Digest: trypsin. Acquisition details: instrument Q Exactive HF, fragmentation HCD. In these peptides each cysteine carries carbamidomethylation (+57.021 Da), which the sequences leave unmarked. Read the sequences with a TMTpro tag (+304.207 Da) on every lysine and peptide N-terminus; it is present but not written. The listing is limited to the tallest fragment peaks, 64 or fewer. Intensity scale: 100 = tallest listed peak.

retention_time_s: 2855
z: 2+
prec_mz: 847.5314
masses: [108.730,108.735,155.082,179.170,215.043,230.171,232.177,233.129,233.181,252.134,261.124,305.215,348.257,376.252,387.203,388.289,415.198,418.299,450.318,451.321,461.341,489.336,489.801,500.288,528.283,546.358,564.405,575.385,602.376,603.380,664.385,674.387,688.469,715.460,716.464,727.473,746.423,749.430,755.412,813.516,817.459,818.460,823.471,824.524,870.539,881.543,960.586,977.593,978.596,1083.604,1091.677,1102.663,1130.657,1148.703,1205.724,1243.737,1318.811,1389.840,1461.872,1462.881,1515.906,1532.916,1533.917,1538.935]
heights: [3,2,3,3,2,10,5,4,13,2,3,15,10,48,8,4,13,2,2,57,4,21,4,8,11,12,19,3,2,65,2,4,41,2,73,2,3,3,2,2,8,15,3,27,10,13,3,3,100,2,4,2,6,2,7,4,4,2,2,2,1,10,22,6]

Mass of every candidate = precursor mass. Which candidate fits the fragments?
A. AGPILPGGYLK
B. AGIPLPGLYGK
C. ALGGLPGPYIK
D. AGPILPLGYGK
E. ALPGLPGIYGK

C

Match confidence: firm
Interpreted peaks: 451.321: y1+, 564.405: y2+, 727.473: y3+, 824.524: y4+, 881.543: y5+, 978.596: y6+, 489.801: y6++, 1091.677: y7+, 1148.703: y8+, 1205.724: y9+, 1318.811: y10+, 376.252: b1+, 489.336: b2+, 546.358: b3+, 603.380: b4+, 716.464: b5+, 813.516: b6+, 870.539: b7+, 1130.657: b9+, 1243.737: b10+, 348.257: a1+, 461.341: a2+, 575.385: a4+, 688.469: a5+, 1102.663: a9+, 155.082: int PG, 233.129: int PY-CO, 252.134: int PGP, 261.124: int PY, 415.198: int PGPY, 528.283: int PGPYI, 305.215: intact tag